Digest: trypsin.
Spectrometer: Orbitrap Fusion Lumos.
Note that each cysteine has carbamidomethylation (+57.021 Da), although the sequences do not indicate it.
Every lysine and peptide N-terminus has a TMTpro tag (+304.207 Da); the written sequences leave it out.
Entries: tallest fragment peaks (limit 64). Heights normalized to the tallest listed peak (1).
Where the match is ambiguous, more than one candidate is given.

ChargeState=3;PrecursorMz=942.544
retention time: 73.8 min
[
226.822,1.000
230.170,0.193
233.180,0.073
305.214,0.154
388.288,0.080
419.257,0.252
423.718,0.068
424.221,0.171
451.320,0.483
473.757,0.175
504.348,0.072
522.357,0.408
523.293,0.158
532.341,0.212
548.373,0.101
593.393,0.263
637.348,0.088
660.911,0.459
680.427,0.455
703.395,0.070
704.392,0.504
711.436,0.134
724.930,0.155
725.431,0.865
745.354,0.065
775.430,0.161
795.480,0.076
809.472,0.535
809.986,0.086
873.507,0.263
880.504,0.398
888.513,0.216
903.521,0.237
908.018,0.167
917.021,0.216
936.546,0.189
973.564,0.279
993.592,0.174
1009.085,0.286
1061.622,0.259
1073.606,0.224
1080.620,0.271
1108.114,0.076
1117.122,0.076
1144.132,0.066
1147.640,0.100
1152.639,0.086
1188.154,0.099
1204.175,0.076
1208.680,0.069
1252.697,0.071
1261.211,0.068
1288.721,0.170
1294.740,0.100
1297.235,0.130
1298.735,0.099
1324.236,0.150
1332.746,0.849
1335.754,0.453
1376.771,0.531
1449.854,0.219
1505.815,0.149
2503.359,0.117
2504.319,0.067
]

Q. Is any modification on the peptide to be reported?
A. The answer is no.

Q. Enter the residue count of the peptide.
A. Residue count: 19.

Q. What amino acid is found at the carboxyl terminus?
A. K (lysine).

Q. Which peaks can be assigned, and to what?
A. 451.320 y1 +K, 522.357 y2 +A, 593.393 y3 +A, 680.427 y4 +S, 809.472 y5 +E, 880.504 y6 +A, 993.592 y7 +L, 1080.620 y8 +S, 1208.680 y9 +Q, 1376.771 y11 +PA, 1505.815 y12 +E, 1061.622 y15++ +ALK, 1147.640 y17++ +GD, 419.257 b1 +N, 532.341 b2 +I, 704.392 b4 +GD, 775.430 b5 +A, 888.513 b6 +L, 660.911 b7++ +K, 1449.854 b8 +E, 725.431 b8++, 873.507 b11++ +PAQ, 917.021 b12++ +S, 973.564 b13++ +L, 1009.085 b14++ +A, 1073.606 b15++ +E, 1117.122 b16++ +S, 1152.639 b17++ +A, 1188.154 b18++ +A, 908.018 b12-H2O++, 1108.114 b16-H2O++, 1144.132 b17-NH3++, 504.348 a2, 936.546 precursor-H2O+++, 305.214 whole tag

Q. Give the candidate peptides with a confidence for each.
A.
* NIGDALKEPAQSLAESAAK | 0.99

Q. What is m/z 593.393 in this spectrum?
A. The ion y3 gives the peak at m/z 593.393; it corresponds to the last 3 residues (AAK), charge 1+.

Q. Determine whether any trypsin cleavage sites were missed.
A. Missed cleavage count: 1; located after K7.